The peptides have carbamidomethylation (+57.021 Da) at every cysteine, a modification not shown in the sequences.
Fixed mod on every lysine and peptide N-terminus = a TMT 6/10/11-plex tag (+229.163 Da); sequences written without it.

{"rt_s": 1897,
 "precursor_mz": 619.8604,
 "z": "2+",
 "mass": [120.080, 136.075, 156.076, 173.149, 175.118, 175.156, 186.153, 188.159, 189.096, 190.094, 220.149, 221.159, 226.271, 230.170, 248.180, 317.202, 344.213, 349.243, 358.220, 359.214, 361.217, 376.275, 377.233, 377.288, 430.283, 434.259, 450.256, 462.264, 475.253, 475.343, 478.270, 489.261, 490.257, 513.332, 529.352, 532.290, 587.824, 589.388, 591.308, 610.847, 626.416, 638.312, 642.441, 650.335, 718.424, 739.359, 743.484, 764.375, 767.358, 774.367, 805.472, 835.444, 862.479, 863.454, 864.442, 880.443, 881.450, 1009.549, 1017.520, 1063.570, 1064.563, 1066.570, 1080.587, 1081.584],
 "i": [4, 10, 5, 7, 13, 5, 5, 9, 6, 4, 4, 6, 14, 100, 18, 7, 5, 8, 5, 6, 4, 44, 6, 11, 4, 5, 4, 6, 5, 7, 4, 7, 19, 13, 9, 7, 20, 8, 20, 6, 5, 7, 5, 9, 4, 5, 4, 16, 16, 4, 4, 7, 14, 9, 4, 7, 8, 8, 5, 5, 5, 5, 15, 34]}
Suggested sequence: FGSENVK [0.99]
Precursor error: -0.8 ppm | Share of listed intensity explained: 38% | Bonds covered: 6 of 6 | Protein's organism: Homo sapiens | Observed mass: 1237.706 Da | Residues whose order the peaks leave open: none
Explained peaks:
y1	376.28
y2	475.34
y3	589.39
y4	718.42
y5	805.47
y6	862.48
b1	377.23
b2	434.26
b4	650.34
b5	764.38
b6	863.45
a1	349.24
a6	835.44
p-H2O^2+	610.85
imm. F	120.08
whole tag	230.17

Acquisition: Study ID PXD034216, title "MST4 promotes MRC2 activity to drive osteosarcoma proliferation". The sample was taken from Homo sapiens. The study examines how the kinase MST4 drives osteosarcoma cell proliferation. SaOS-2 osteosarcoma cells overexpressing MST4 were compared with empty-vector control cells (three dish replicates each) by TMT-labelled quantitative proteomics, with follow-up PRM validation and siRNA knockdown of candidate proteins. Experimental condition: strain: SaOS-2; material: osteosarcoma cells; tmt mix: MST4 overexpression and empty vector control, three replicates each. For digestion, trypsin was used. Mass spectrometer: Orbitrap Fusion. Fragmentation method: HCD.